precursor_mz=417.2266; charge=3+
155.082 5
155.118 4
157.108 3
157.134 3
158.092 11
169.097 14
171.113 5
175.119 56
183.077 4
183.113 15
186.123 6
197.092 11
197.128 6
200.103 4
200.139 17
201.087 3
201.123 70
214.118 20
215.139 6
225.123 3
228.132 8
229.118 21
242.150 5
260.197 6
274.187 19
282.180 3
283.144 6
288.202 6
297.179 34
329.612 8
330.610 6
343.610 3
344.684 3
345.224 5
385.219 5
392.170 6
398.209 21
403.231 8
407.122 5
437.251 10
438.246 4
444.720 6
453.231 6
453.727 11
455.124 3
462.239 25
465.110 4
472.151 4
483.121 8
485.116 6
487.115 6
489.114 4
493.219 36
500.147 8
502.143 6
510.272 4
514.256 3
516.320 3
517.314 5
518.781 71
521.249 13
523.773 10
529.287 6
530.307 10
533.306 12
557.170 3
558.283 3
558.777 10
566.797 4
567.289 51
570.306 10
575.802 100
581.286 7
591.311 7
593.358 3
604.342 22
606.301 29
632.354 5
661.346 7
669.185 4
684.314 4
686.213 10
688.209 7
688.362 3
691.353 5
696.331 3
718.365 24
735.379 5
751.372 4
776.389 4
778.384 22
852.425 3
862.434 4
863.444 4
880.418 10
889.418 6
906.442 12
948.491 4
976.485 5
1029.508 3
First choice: VNLQSDRYVR, 0.99
Calculated monoisotopic mass: 1248.6575 Da; Mass error: +0.4 ppm; Bond coverage: 8 of 9; Protein's organism: Ruegeria pomeroyi; Precursor neutral mass: 1248.658 Da
Assigned peaks:
ion	m/z
y1-H2O	157.108
y1-NH3	158.092
y1	175.119
a2	186.123
b2-NH3	197.092
int(NL-CO)	200.139
b2	214.118
int(NL)	228.132
int(LQ)	242.150
y2	274.187
y4^2+	297.179
y6^2+	398.209
y3	437.251
y7-H2O^2+	453.231
y7-NH3^2+	453.727
y7^2+	462.239
y8-NH3^2+	510.272
y8^2+	518.781
y9-H2O^2+	566.797
y9-NH3^2+	567.289
y9^2+	575.802
y4	593.358
y5-NH3	691.353
y6-NH3	778.384
y7-NH3	906.442
a8	948.491
b8	976.485

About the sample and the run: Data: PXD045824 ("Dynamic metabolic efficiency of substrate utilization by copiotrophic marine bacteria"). The study covers Alteromonas macleodii and Ruegeria pomeroyi DSS-3. Sample details: strain: DSS-3; material: cells; medium: glucose + acetate. Digestion was done with trypsin. What were the spectra measured on? Orbitrap Fusion.